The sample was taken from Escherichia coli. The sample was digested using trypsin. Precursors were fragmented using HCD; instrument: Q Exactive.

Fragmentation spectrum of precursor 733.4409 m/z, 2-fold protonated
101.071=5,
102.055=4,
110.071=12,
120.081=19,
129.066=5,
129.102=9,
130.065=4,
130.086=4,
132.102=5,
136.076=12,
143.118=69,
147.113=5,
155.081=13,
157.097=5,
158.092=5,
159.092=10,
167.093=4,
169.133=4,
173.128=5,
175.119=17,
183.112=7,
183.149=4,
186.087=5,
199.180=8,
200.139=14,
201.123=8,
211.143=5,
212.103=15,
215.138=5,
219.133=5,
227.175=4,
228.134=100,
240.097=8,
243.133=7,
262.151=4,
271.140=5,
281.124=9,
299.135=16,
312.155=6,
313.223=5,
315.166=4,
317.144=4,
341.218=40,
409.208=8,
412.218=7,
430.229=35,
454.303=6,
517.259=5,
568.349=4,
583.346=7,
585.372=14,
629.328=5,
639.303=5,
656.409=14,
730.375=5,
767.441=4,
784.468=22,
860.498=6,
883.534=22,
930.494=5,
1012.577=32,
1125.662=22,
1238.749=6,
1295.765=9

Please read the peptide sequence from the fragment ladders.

For the precursor at m/z 733.4409 in charge state 2+, the neutral mass is 1464.867 Da.

We read the y series from the C-terminus, starting from water plus a proton (19.018):
y1 175.119: +156.101 = R
y2 262.151: +87.032 = S
y? 585.372: +323.221 = a stretch of undetermined residues
y? 656.409: +71.037 = A
y? 784.468: +128.059 = Q
y? 883.534: +99.066 = V
y? 1012.577: +129.043 = E
y? 1125.662: +113.085 = L/I
y? 1238.749: +113.087 = L/I
y? 1295.765: +57.016 = G
From: last y ion; to: whole peptide (MH+); difference: 170.11 = L/I with the terminal +57.02

b ladder (N-terminus first), start = proton (1.007):
b2 228.134: +227.127 = perhaps A + R, or L/I + N, or Q + V (order unknown)
b3 341.218: +113.084 = L/I
b4 454.303: +113.085 = L/I
b5 583.346: +129.043 = E

Putting the steps together: (cam)-LGLLEVQA[gap 323.221]SR. This is not a full sequence. Read L as L or I.

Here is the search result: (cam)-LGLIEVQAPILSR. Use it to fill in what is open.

323.221 Da is PIL, whose residues add up to 323.221.
The whole peptide comes to 1464.866 Da, against 1464.867 measured.

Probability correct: 0.90
Annotation: 175.119 y1, 262.151 y2, 585.372 y5, 656.409 y6, 784.468 y7, 883.534 y8, 1012.577 y9, 1125.662 y10, 1238.749 y11, 1295.765 y12, 228.134 b2, 341.218 b3, 454.303 b4, 583.346 b5, 158.092 y1-NH3, 568.349 y5-NH3, 767.441 y7-NH3, 143.118 a1, 200.139 a2, 313.223 a3, 173.128 internal-LS-CO, 183.112 internal-LS-H2O, 183.149 internal-PI-CO, 199.180 internal-LI-CO, 201.123 internal-LS, 211.143 internal-PI, 215.138 internal-IE-CO, 227.175 internal-LI, 243.133 internal-IE, 101.071 imm(Q), 102.055 imm(E)